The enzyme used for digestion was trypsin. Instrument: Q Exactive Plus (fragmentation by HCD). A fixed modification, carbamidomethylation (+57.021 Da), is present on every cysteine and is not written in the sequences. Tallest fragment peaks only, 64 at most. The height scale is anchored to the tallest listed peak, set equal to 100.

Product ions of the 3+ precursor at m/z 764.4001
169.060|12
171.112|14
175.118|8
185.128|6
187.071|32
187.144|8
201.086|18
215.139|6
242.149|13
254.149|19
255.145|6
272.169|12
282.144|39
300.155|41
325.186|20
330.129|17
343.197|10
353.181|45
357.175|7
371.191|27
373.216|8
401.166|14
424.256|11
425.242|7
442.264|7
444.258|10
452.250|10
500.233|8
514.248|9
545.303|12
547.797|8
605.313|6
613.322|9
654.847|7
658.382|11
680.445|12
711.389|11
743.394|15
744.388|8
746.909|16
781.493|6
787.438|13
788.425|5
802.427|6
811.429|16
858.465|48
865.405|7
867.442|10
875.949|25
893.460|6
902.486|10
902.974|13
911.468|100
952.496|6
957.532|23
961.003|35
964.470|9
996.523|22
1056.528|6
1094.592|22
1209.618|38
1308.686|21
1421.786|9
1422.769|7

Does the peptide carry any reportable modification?
No modification to report.

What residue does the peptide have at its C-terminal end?
The residue is arginine (R).

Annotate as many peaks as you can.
{"y1": 175.118, "y2": 272.169, "y3": 373.216, "y4": 444.258, "y5": 545.303, "y6": 658.382, "y8": 858.465, "y9": 957.532, "y10": 1094.592, "y10^2": 547.797, "y11": 1209.618, "y11^2": 605.313, "y12": 1308.686, "y12^2": 654.847, "y13^2": 711.389, "y14^2": 746.909, "y15^2": 811.429, "y16^2": 875.949, "y17^2": 911.468, "y18^2": 961.003, "y19^2": 996.523, "b2": 187.071, "b3": 300.155, "b4": 371.191, "y2-NH3": 255.145, "y15-H2O^2": 802.427, "y16-NH3^2": 867.442, "y18-NH3^2": 952.496, "b2-H2O": 169.060, "b3-H2O": 282.144, "b4-H2O": 353.181, "b5-H2O": 452.250, "a4": 343.197, "GL internal": 171.112, "LA internal": 185.128, "LT-CO internal": 187.144, "AE internal": 201.086, "LT internal": 215.139, "GLA internal": 242.149, "AEE internal": 330.129, "AEEA internal": 401.166}

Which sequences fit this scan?
EGLAVAEEALVDHVAELTATPR
Confidence: firm
Alternative assignments: none in contention

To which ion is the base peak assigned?
Ion y17^2 is the peak at m/z 911.468: the last 17 residues (AEEALVDHVAELTATPR), charge 2+.

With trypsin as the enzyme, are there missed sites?
The peptide contains none.

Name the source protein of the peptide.
Unconventional myosin-Ig (MYO1G, B0I1T2), residues 298 to 319.